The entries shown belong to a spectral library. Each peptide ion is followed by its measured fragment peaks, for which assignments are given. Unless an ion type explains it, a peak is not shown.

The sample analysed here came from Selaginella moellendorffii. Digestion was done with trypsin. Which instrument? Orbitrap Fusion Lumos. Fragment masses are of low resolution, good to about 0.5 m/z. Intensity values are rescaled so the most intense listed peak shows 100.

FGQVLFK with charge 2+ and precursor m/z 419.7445
-----
691.58 Th, 100 y6
407.49 Th, 60 y3
634.57 Th, 57 y5
506.63 Th, 51 y4
333.26 Th, 42 b3
635.68 Th, 30 y5 M+1
205.16 Th, 29 b2
-----
P(correct): 99%